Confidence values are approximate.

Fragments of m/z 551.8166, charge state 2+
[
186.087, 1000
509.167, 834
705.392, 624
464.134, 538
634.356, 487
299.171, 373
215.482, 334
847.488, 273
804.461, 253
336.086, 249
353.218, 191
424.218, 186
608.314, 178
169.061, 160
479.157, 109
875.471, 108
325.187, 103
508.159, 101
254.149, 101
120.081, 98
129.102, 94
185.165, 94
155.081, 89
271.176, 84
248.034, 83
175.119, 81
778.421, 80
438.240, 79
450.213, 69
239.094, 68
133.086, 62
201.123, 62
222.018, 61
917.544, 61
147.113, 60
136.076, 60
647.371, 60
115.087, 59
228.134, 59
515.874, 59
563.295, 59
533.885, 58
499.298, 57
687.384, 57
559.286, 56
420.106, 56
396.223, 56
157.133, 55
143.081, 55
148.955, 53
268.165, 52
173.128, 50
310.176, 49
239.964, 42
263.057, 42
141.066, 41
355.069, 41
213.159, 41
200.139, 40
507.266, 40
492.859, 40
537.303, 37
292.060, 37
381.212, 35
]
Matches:
* ANLVAPINYK - 0.99
Formula: C51H83N13O14
Calculated mass: 1101.6182 Da
Precursor error: +0.4 ppm
Intensity explained: 43%
Cleavages seen: 8 of 9
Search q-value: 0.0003
Protein: Putative methyl-accepting chemotaxis protein sll0041 (sll0041, Q55445)
Organism: Synechocystis sp.
Assignments:
m/z 147.11: y_1+ +K
m/z 310.18: y_2+ +Y
m/z 424.22: y_3+ +N
m/z 537.30: y_4+ +I
m/z 634.36: y_5+ +P
m/z 705.39: y_6+ +A
m/z 804.46: y_7+ +V
m/z 917.54: y_8+ +L
m/z 186.09: b_2+ +AN
m/z 299.17: b_3+ +L
m/z 129.10: y_1-H2O+
m/z 169.06: b_2-NH3+
m/z 381.21: b_4-NH3+
m/z 271.18: a_3+
m/z 268.17: int VAP
m/z 325.19: int PIN
m/z 396.22: int APIN
m/z 136.08: immonium Y

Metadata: The origin of the sample is Synechocystis sp. PCC 6803. High-density culture, rhamnose induction 24 h, bead lysis, DDM solubilisation, anti-FLAG M2 co-IP, FLAG peptide elution; Lys-C/trypsin digestion, StageTip cleanup; EASY-nLC 1200 C18 36 min gradient, Q Exactive HF DDA top7 HCD. Digestion of the proteins employed trypsin. The peptides were measured on Q Exactive HF. Fragment peaks have been charge-reduced to 1+ wherever their charge could be determined.